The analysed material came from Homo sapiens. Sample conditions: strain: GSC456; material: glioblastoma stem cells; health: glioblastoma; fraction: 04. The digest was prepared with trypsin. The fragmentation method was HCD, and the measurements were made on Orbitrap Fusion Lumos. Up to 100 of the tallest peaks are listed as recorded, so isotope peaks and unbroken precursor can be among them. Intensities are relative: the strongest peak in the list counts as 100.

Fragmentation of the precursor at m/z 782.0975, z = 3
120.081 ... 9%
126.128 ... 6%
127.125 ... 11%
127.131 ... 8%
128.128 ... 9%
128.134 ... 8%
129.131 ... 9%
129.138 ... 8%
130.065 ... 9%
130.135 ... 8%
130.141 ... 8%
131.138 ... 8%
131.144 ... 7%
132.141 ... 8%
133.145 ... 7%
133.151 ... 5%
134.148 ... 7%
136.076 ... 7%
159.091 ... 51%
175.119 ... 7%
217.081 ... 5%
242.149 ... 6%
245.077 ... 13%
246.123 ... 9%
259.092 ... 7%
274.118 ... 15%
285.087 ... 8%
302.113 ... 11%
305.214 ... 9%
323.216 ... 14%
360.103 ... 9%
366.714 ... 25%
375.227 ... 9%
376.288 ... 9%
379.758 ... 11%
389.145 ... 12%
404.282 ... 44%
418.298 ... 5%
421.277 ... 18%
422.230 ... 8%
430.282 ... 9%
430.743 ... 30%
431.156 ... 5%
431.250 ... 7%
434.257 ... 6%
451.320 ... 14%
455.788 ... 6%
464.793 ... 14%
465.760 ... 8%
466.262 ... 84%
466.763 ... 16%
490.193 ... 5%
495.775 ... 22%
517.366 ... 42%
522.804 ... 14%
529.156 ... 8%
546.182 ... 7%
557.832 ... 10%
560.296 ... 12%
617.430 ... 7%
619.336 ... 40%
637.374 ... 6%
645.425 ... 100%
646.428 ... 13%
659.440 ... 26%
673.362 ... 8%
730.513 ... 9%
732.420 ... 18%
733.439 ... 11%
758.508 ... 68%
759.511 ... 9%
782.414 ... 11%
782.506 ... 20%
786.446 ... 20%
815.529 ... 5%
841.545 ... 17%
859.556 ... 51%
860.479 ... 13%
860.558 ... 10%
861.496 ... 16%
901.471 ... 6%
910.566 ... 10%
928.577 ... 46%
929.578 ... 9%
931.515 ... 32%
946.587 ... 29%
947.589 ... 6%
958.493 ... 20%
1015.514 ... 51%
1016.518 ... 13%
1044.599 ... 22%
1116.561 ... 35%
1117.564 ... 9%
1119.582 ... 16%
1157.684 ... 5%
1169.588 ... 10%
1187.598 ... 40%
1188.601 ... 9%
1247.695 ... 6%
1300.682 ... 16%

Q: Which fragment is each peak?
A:
- y1 +R, 175.119
- y6, 673.362
- y7 +I, 786.446
- y8 +D, 901.471
- y9 +G, 958.493
- y10 +G, 1015.514
- y11 +T, 1116.561
- y12 +A, 1187.598
- y13 +I, 1300.682
- b1 +[TMTpro]-E, 434.257
- b3 +AN, 619.336
- b4 +L, 732.420
- b5 +Q, 860.479
- b6 +A, 931.515
- b7 +L, 1044.599
- b8 +I, 1157.684
- y12-H2O, 1169.588
- cleaved tag, 305.214
- tag reporter, 126.128
- tag reporter, 127.125
- tag reporter, 127.131
- tag reporter, 128.128
- tag reporter, 128.134
- tag reporter, 129.131
- tag reporter, 129.138
- tag reporter, 130.135
- tag reporter, 130.141
- tag reporter, 131.138
- tag reporter, 131.144
- tag reporter, 132.141
- tag reporter, 133.145
- tag reporter, 133.151
- tag reporter, 134.148
- y10 iso1, 1016.518
- y11 iso1, 1117.564
- y12 iso1, 1188.601

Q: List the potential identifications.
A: [TMTpro]-EANLQALIATGGDINAAIER
Match probability: 0.99
Close rivals: none